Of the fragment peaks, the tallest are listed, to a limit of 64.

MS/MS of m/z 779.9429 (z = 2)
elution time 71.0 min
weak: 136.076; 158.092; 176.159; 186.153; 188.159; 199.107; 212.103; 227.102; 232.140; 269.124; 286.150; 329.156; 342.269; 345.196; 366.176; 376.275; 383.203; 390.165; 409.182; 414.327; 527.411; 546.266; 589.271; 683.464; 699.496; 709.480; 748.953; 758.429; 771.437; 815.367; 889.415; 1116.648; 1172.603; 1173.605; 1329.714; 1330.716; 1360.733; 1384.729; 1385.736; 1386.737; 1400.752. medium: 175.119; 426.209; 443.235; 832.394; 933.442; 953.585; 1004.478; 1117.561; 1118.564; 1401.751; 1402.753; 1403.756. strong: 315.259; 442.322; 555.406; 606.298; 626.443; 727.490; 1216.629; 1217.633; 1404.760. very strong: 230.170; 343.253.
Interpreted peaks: 175.119 is y1, 232.140 is y2, 443.235 is y4, 606.298 is y5, 832.394 is y7, 933.442 is y8, 1004.478 is y9, 1117.561 is y10, 1216.629 is y11, 343.253 is b1, 442.322 is b2, 555.406 is b3, 626.443 is b4, 727.490 is b5, 953.585 is b7, 1116.648 is b8, 158.092 is y1-NH3, 329.156 is y3-NH3, 426.209 is y4-NH3, 589.271 is y5-NH3, 815.367 is y7-NH3, 709.480 is b5-H2O, 315.259 is a1, 414.327 is a2, 527.411 is a3, 699.496 is a5, 199.107 is int(TP), 212.103 is int(PN), 227.102 is int(PE), 269.124 is int(PNG), 390.165 is int(PEY), 136.076 is imm(Y), 230.170 is whole tag, 1118.564 is y10 M+1, 1217.633 is y11 M+1
Proposed peptides:
1. [TMT6plex]-IVLATPEYPNGR (near certain)
PTMs: a TMT 6/10/11-plex tag on the N-terminus
Chemical formula: C68[13C]4H116N17[15N]O20
Intensity explained: 78%
Cleavages seen: 9 of 11
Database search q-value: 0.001
From protein: Acetyl-CoA carboxylase, isoform A (Acc, A1Z784)

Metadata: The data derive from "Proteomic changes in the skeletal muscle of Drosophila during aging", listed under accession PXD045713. The analysed material came from Drosophila melanogaster. Conditions of this sample: run type: fraction series; strain: w1118; material: thorax (skeletal muscle), male; mixed conditions: age 1 week and 8 weeks; fraction: 3. Cleavage enzyme: trypsin. MS2 spectra: HCD, acquired on Orbitrap Fusion.